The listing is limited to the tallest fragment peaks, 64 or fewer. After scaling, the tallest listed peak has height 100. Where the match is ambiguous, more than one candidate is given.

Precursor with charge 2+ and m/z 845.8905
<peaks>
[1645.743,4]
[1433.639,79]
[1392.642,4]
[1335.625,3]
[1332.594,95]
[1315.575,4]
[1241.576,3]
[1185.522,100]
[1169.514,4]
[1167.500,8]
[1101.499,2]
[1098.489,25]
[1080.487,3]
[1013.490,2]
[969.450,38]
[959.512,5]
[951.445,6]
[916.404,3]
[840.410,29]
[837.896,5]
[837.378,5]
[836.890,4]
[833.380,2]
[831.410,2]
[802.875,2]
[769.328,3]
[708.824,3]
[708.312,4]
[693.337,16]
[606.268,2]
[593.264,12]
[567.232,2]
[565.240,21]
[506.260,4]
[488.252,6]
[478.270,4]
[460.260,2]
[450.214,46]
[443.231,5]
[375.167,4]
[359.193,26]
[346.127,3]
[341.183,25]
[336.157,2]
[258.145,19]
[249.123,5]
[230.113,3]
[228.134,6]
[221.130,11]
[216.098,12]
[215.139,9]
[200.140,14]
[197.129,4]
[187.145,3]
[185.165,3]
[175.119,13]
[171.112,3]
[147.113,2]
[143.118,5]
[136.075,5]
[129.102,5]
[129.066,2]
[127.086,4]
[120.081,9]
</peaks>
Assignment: SGITFSEEFKDSGMR
Probability: 99%
Modifications: none; Chemical formula: C72H111N19O26S; Calculated mass: 1689.7668 Da; Error: -0.2 ppm; Share of listed intensity explained: 85%; Backbone bonds with an ion: 10 of 14; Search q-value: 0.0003; Order not fixed by the main ion series: S1-I3, S12-M14
Fragment matches: imm(F) at 120.08 | internal GI-CO at 143.12 | internal GI at 171.11 | y1+ at 175.12 | internal IT-CO at 187.15 | internal IT-H2O at 197.13 | internal IT at 215.14 | internal TF-CO at 221.13 | internal TF at 249.12 | b3+ at 258.15 | internal TFS at 336.16 | b4-H2O+ at 341.18 | internal SEE at 346.13 | b4+ at 359.19 | y4+ at 450.21 | a5+ at 478.27 | b5-H2O+ at 488.25 | b5+ at 506.26 | y5+ at 565.24 | y10++ at 593.26 | y6+ at 693.34 | y12-H2O++ at 708.31 | parent-H2O++ at 836.89 | parent-NH3++ at 837.38 | y7+ at 840.41 | y8-H2O+ at 951.45 | y8+ at 969.45 | y9-H2O+ at 1080.49 | y9+ at 1098.49 | y10-H2O+ at 1167.50 | y10+ at 1185.52 | b11+ at 1241.58 | y11-NH3+ at 1315.58 | y11+ at 1332.59 | y12+ at 1433.64

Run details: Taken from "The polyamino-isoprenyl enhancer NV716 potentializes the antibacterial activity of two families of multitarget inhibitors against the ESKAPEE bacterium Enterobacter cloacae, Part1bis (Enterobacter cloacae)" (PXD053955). Sample organism: Enterobacter cloacae. Digest: trypsin. These spectra were measured on Q Exactive Plus. These are deconvoluted peaks, so an ion of higher charge, the precursor included, can appear at its 1+ m/z.